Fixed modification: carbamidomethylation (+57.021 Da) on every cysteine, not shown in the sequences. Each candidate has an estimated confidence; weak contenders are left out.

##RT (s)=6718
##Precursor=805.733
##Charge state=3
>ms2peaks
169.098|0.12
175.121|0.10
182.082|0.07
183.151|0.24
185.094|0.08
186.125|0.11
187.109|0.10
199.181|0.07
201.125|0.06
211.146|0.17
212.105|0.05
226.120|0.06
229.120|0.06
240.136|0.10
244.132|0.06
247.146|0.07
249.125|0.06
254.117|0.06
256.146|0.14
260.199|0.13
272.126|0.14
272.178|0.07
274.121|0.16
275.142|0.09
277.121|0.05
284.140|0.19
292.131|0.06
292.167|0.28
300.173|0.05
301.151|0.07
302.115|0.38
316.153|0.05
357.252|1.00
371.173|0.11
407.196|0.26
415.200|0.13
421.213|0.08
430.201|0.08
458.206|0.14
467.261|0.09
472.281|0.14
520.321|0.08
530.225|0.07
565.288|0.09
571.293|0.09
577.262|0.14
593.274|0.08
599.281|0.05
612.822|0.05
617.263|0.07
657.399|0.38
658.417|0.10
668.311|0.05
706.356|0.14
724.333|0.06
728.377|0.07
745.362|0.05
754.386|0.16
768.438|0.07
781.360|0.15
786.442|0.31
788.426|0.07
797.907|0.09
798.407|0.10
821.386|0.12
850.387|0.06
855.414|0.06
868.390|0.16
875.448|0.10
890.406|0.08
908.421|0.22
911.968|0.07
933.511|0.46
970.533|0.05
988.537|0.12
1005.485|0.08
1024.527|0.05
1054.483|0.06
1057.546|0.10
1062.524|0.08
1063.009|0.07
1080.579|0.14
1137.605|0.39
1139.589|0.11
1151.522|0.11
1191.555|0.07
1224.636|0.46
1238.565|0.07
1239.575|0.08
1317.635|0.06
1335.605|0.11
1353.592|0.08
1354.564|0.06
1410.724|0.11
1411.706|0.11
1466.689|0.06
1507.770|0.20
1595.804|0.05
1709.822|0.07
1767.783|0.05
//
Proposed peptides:
1) YKDWLDSPWSGFFEGKDPLK (0.99)
PTMs: none
Formula: C116H159N25O32
Bond coverage: 16 of 19
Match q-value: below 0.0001
Precursor neutral mass: 2414.177 Da
Peak labels: int PL-28 = 183.151, int SP = 185.094, int GK = 186.125, int LD-28 = 201.125, int PL = 211.146, int LD = 229.120, int KD = 244.132, int FE-28 = 249.125, int PW-28 = 256.146, y(2) = 260.199, int WL-28 = 272.178, int WS = 274.121, b(2)-17 = 275.142, int FE = 277.121, int PW = 284.140, int SGF = 292.131, b(2) = 292.167, int WL = 300.173, int GKD = 301.151, int DW = 302.115, int LDS = 316.153, y(3) = 357.252, int SPW = 371.173, b(3) = 407.196, int DWL = 415.200, int SPWS = 458.206, y(8)^2 = 467.261, y(4) = 472.281, int DWLD = 530.225, b(4) = 593.274, y(11)^2 = 612.822, y(6) = 657.399, b(11)^2 = 668.311, b(5) = 706.356, y(13)^2 = 754.386, y(7)-18 = 768.438, y(7) = 786.442, y(14)^2 = 797.907, y(14)^2 isotope = 798.407, b(6) = 821.386, y(15)^2 = 855.414, b(7)-18 = 890.406, b(7) = 908.421, y(16)^2 = 911.968, y(8) = 933.511, b(8) = 1005.485, y(18)^2 = 1062.524, y(9) = 1080.579, y(10) = 1137.605, b(9) = 1191.555, y(11) = 1224.636, b(11) = 1335.605, y(12) = 1410.724, y(13) = 1507.770, y(15) = 1709.822

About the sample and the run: Source organism: Bombyx mori. Sample conditions: material: whole animal; time: egg, freshly laid (white); stage: egg. The proteins underwent trypsin digestion. Instrument: Orbitrap Exploris 480; fragmentation: HCD.